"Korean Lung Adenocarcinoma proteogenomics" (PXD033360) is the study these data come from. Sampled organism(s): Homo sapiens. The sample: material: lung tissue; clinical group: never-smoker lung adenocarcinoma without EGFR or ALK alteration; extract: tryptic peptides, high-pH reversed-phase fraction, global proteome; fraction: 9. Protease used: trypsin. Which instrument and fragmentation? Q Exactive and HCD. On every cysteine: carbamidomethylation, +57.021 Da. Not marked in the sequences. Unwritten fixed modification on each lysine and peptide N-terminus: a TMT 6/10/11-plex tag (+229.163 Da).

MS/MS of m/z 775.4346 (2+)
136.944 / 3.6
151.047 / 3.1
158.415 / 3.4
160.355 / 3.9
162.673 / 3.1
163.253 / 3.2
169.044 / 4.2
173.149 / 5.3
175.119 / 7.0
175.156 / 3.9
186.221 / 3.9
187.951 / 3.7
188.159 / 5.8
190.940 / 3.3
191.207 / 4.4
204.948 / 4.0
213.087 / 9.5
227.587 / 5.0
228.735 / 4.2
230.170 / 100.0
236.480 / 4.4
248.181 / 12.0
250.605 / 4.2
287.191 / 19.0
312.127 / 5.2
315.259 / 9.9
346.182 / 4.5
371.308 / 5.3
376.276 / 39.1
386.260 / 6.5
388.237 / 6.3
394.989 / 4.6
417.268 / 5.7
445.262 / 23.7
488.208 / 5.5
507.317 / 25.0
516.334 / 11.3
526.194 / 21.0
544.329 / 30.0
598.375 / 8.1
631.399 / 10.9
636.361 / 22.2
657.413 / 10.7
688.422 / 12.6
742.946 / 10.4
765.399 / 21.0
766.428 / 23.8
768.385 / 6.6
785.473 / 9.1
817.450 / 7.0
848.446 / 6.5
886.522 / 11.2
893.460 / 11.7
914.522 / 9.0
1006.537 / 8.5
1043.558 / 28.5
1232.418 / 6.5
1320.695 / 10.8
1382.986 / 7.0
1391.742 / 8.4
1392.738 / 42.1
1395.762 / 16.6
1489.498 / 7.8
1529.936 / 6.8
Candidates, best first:
  GTGVLQEEMK (high)
PTMs: only the fixed ones
Theoretical neutral mass: 1548.8587 Da
Precursor error: -2.6 ppm
Explained intensity: 55%
Bonds covered: 9 of 9
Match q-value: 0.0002
Protein match: Conserved oligomeric Golgi complex subunit 1 (COG1, Q8WTW3)
Measured neutral mass: 1548.855 Da
Fragment assignments: 230.170 intact tag | 287.191 b(1) | 376.276 y(1) | 388.237 b(2) | 417.268 a(3) | 445.262 b(3) | 507.317 y(2) | 516.334 a(4) | 544.329 b(4) | 636.361 y(3) | 657.413 b(5) | 765.399 y(4) | 766.428 precursor-18^2 | 785.473 b(6) | 886.522 a(7) | 893.460 y(5) | 914.522 b(7) | 1006.537 y(6) | 1043.558 b(8)